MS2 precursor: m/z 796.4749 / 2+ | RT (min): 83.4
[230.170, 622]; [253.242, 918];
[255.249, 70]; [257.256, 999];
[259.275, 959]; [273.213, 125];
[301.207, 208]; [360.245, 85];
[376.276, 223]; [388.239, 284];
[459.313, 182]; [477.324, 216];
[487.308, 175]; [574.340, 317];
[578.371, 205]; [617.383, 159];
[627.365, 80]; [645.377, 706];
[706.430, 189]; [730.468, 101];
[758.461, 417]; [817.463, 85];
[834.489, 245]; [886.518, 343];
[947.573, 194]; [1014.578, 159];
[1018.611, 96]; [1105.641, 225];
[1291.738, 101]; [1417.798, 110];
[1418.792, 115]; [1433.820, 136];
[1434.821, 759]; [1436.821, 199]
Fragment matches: y1 +K(tmt) 376.276 | y2 +T 477.324 | y3 +T 578.371 | y4 +Q 706.430 | y5 +Q 834.489 | y6 +I 947.573 | y7 +A 1018.611 | y8 +S 1105.641 | y10 +SV 1291.738 | b1 +(tmt)-A 301.207 | b2 +S 388.239 | b3 +V 487.308 | b4 +S 574.340 | b5 +A 645.377 | b6 +I 758.461 | b7 +Q 886.518 | b8 +Q 1014.578 | y5-NH3 817.463 | b5-H2O 627.365 | a1 273.213 | a2 360.245 | a3 459.313 | a5 617.383 | a6 730.468 | tag ion 230.170
Proposed sequence: (tmt)-ASVSAIQQTTK(tmt)
ID confidence: confident, 99%
Other candidates: none
PTMs: a TMT 6/10/11-plex tag on the N-terminus and a TMT 6/10/11-plex tag on K11; Elemental formula: C63[13C]8H124N16[15N]2O22; Monoisotopic mass: 1590.9347 Da; Explained intensity: 57%; Bond coverage: 10 of 10; Source protein: phosphoenolpyruvate mutase (MGAL_10B037203, A0A8B6HP01); Residues: 278-288; Organism: Mytilus galloprovincialis; Neutral mass: 1590.935 Da

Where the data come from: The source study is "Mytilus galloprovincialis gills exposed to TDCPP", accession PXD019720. Sampled organism(s): Mytilus galloprovincialis. Sample conditions: run type: fraction series; material: gills; mixed conditions: control, solvent control (acetone) and TDCPP 10 µg/L at 7 and 28 days; extract: high pH reversed-phase peptide fraction; fraction: fraction 6. Protease used: trypsin. Acquisition instrument: LTQ Orbitrap Elite.